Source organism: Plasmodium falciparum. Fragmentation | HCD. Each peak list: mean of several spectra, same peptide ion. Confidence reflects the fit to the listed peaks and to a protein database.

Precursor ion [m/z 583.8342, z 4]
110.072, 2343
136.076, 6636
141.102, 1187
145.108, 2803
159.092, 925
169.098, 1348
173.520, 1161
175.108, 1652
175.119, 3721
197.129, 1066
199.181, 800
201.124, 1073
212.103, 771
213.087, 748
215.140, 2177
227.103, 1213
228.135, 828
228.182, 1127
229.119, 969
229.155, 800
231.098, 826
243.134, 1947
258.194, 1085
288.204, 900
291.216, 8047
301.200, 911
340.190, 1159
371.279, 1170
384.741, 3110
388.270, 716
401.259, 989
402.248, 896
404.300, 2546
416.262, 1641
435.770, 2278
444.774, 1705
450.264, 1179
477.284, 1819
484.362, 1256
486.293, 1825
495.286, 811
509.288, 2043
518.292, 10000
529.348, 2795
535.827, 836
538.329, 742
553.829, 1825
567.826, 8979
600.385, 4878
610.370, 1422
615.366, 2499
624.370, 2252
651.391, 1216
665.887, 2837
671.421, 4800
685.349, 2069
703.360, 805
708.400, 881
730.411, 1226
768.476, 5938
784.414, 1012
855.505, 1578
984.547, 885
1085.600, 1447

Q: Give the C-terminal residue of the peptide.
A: R, that is, arginine.

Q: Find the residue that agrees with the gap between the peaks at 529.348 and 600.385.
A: Between the peaks lies a gap of 71.037, matching alanine (A), for which the residue mass is 71.037.

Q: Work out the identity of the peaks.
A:
175.119	y1 +R
288.204	y2 +L
416.262	y3 +Q
529.348	y4 +L
600.385	y5 +A
671.421	y6 +A
768.476	y7 +P
384.741	y7++
855.505	y8 +S
984.547	y9 +E
1085.600	y10 +T
401.259	b5++
444.774	b6++ +S
518.292	b7++ +M[Oxidation]
567.826	b8++ +V
624.370	b9++ +I
435.770	b6-H2O++
509.288	b7-H2O++
615.366	b9-H2O++
665.887	b10-H2O++
730.411	b11-H2O++
141.102	int PA-CO
169.098	int PA
197.129	int IT-H2O
213.087	int TE-H2O
215.140	int IT
231.098	int TE
402.248	int K[iTRAQ4plex]E
145.108	cleaved tag

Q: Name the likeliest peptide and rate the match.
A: [iTRAQ4plex]-ALK[iTRAQ4plex]EASM[Oxidation]VITESPAALQLR (confidence 0.99)

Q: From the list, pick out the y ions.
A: y1, y2, y3, y4, y5, y6, y7, y8, y9 and y10.